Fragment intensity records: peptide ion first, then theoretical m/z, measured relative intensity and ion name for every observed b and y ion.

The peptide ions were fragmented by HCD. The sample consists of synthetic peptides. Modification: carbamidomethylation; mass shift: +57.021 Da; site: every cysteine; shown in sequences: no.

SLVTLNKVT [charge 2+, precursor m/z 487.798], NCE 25
120.066|3501 <y1>
201.123|10000 <b2>
219.134|500 <y2>
300.192|2500 <b3>
338.205|200 <y6(2+)>
347.229|500 <y3>
378.734|2100 <b7(2+)>
387.740|2100 <y7(2+)>
401.239|1000 <b4>
461.272|1600 <y4>
514.324|500 <b5>
574.356|2700 <y5>
628.366|600 <b6>
675.404|8799 <y6>
756.461|2500 <b7>
774.472|7002 <y7>
855.530|3799 <b8>

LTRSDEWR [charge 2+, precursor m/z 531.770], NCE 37
175.119|4600 <y1>
215.139|800 <b2>
361.198|10000 <y2>
371.240|800 <b3>
424.704|600 <y6(2+)>
444.714|200 <b7(2+)>
458.272|200 <b4>
475.228|700 <y7(2+)>
490.241|3501 <y3>
573.299|6802 <b5>
605.268|700 <y4>
692.300|3301 <y5>
702.342|7002 <b6>
888.421|1200 <b7>

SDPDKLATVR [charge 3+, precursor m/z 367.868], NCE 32
175.119|3601 <y1>
188.121|200 <y3(2+)>
203.066|3799 <b2>
274.187|1500 <y2>
344.229|1000 <y6(2+)>
375.235|4099 <y3>
401.743|1100 <y7(2+)>
446.272|10000 <y4>
450.269|1899 <y8(2+)>
559.356|9902 <y5>
687.451|5298 <y6>
802.478|5098 <y7>

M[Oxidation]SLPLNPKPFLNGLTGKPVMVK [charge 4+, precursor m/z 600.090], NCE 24
147.113|238 <y1>
235.075|1904 <b2>
348.159|1904 <b3>
430.257|238 <y8(2+)>
500.958|238 <y14(3+)>
573.343|714 <y5>
576.008|476 <y16(3+)>
614.022|238 <y17(3+)>
651.717|476 <y18(3+)>
684.068|10000 <y19(3+)>
713.382|238 <b13(2+)>
721.762|2620 <y20(3+)>
750.773|1428 <y21(3+)>
750.934|3333 <y14(2+)>
758.459|238 <y7>
859.507|476 <y8>

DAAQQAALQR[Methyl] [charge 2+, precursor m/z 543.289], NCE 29
187.071|4199 <b2>
189.135|1100 <y1>
258.108|2600 <b3>
317.193|1700 <y2>
350.709|100 <y6(2+)>
386.167|1100 <b4>
414.738|600 <y7(2+)>
430.277|2400 <y3>
450.257|600 <y8(2+)>
501.314|4299 <y4>
514.226|700 <b5>
572.352|7598 <y5>
585.263|500 <b6>
700.410|10000 <y6>
828.469|2800 <y7>
899.506|1100 <y8>

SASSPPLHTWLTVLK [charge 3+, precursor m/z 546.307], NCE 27
147.113|500 <y1>
159.076|3101 <b2>
246.108|600 <b3>
260.197|500 <y2>
499.295|300 <y8(2+)>
604.364|800 <y10(2+)>
652.890|10000 <y11(2+)>
696.406|1899 <y12(2+)>
739.922|4500 <y13(2+)>
759.476|200 <y6>
775.440|300 <y14(2+)>
860.524|300 <y7>
997.583|400 <y8>
1207.720|500 <y10>

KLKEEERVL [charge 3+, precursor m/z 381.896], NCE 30
132.102|2197 <y1>
231.170|330 <y2>
242.186|2087 <b2>
387.271|1538 <y3>
451.751|6373 <y7(2+)>
457.259|659 <b7(2+)>
506.793|330 <b8(2+)>
508.293|10000 <y8(2+)>
516.314|3957 <y4>
645.357|2747 <y5>
774.399|6373 <y6>
902.494|440 <y7>

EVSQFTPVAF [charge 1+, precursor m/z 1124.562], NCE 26
229.118|300 <b2>
237.123|300 <y2>
336.192|200 <y3>
433.245|10000 <y4>
444.209|900 <b4>
534.292|3401 <y5>
591.277|2200 <b5>
681.361|500 <y6>
692.325|4700 <b6>
789.378|500 <b7>
809.419|200 <y7>
888.446|1400 <b8>
896.451|400 <y8>
959.483|2000 <b9>